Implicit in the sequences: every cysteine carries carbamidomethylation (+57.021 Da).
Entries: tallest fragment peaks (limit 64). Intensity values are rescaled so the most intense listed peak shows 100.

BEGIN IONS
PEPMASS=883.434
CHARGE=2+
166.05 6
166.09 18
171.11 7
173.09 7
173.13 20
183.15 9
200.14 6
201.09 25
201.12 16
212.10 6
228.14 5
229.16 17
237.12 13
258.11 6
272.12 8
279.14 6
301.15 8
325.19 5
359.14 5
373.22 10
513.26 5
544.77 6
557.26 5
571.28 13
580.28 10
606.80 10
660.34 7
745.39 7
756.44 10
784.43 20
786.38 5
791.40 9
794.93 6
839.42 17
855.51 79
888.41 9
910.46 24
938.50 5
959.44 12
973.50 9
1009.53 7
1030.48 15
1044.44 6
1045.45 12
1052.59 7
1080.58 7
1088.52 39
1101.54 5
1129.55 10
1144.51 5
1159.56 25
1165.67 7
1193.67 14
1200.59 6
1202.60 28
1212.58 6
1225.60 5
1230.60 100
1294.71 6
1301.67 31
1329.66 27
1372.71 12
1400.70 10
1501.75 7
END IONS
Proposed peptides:
- TVSLAERTDDAAVAEAF - 99%
Mods: none; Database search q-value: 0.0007; Protein: N-acetyl-D-glucosamine kinase (CELE_W06B4.2, Q23195); Position in protein: 408-424; Taxon: Caenorhabditis elegans; Stretches of unproven order: T1-V2, S3-D9
Matched peaks:
y1 166.09
y2 237.12
b2 201.12
b9 973.50
b10 1088.52
b10²⁺ 544.77
b11 1159.56
b11²⁺ 580.28
b12 1230.60
b13 1329.66
b14 1400.70
y7-H2O 660.34
b11-H2O²⁺ 571.28
b12-H2O 1212.58
b12-H2O²⁺ 606.80
a2 173.13
a12 1202.60
a13 1301.67
a14 1372.71
int DAA 258.11
int AEA 272.12

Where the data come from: The sample is from Caenorhabditis elegans. The study asks whether the disordered C-terminal domain of the synaptonemal complex protein SYP-4 carries phosphorylation sites that regulate meiotic crossovers in C. elegans. HA-tagged SYP-4 was immunoprecipitated from meiotic nuclei of synchronised young adults (three biological replicates; two trypsin-digested, one chymotrypsin-digested) and analysed for phosphosites. There are no treatment or genotype comparisons. Conditions of this sample: strain: syp-4::ha(ie29); gfp::cosa-1(meIs8); genotype: HA-tagged SYP-4, GFP-tagged COSA-1; material: meiotic nuclei from germline; time: young adult (48 hours after L1); medium: peptone-enriched nematode growth medium with E. coli OP50; treatment: bait: anti-HA antibody (SYP-4::HA); extract: anti-HA immunoprecipitation, in-gel digestion. Proteolytic enzyme: chymotrypsin.